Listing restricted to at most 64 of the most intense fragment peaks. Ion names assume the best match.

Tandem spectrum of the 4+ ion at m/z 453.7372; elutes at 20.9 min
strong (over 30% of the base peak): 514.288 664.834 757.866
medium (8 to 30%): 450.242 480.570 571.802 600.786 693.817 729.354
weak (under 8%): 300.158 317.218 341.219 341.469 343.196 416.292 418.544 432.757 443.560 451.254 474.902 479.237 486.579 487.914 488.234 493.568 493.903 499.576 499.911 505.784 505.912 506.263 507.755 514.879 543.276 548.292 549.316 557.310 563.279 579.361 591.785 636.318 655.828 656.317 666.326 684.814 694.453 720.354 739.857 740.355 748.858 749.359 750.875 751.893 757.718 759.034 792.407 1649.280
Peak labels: 579.36: y4, 432.76: y6^2+ +RE, 514.29: y7^2+ +Y, 343.20: y7^3+, 571.80: y8^2+ +D, 636.32: y9^2+ +E, 664.83: y10^2+ +G, 443.56: y10^3+, 729.35: y11^2+ +E, 486.58: y11^3+, 757.87: y12^2+ +G, 543.28: y13^3+ +I, 655.83: y10-H2O^2+, 656.32: y10-NH3^2+, 720.35: y11-H2O^2+, 748.86: y12-H2O^2+, 749.36: y12-NH3^2+, 300.16: int(IGE)
Proposed sequence: ALIGEGEDYREYLRK - high, 99%
PTMs: none | Chemical formula: C80H126N22O26 | Mass error: -0.9 ppm | Protein match: Small ribosomal subunit protein bS1 (rpsA, Q1D5U8) | Position in protein: 537-551 | Order not fixed by the main ion series: A1-L2, R10-E11, Y12-K15

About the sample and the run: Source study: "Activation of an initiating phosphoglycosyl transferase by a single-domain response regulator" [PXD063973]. Sample organism: Myxococcus xanthus DK 1622. Experimental condition: strain: DK1622 background; material: cells. The proteins underwent trypsin digestion. Instrument and fragmentation method: Orbitrap Exploris 480, HCD.